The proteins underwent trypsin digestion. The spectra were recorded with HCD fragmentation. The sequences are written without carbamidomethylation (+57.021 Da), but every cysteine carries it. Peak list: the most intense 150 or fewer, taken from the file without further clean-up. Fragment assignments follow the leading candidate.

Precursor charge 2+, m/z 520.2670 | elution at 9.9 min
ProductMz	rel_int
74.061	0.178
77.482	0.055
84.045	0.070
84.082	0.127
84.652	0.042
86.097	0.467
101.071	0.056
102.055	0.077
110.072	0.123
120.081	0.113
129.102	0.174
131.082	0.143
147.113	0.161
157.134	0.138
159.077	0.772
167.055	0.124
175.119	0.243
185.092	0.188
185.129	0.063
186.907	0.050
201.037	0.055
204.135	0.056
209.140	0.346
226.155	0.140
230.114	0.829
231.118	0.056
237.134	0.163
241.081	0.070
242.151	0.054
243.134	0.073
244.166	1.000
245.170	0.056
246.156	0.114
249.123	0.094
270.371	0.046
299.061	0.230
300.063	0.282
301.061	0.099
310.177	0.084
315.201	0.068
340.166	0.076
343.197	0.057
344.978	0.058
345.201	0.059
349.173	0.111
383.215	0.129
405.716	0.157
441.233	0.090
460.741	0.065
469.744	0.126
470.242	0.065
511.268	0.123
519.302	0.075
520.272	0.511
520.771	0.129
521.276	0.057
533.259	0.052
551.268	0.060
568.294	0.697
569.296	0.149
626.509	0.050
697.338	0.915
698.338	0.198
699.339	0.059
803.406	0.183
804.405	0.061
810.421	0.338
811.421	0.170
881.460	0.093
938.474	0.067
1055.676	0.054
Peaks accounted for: 175.119 [y1 +R], 246.156 [y2 +A], 383.215 [y3 +H], 568.294 [y5 +GQ], 697.338 [y6 +E], 349.173 [y6++], 810.421 [y7 +L], 405.716 [y7++], 881.460 [y8 +A], 441.233 [y8++], 938.474 [y9 +G], 469.744 [y9++], 159.077 [b2 +TG], 230.114 [b3 +A], 343.197 [b4 +L], 551.268 [y5-NH3], 340.166 [y6-H2O++], 460.741 [y9-H2O++], 74.061 [a1], 131.082 [a2], 315.201 [a4], 157.134 [AL-CO internal], 185.129 [AL internal], 242.151 [GAL internal], 243.134 [LE internal], 84.045 [immonium E-H2O], 86.097 [immonium L/I], 101.071 [immonium Q], 102.055 [immonium E], 110.072 [immonium H], 231.118 [b3 iso1], 470.242 [y9++ iso1], 569.296 [y5 iso1], 698.338 [y6 iso1], 699.339 [y6 iso2], 811.421 [y7 iso1]
Rank 1: TGALEGQHAR, probability 0.99
Mass error: -1.2 ppm; Explained intensity: 58%; Bond coverage: 8 of 9; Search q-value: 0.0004; Precursor neutral mass: 1038.519 Da; Specificity: one end was not made by the enzyme; Residues whose order the peaks leave open: G6-Q7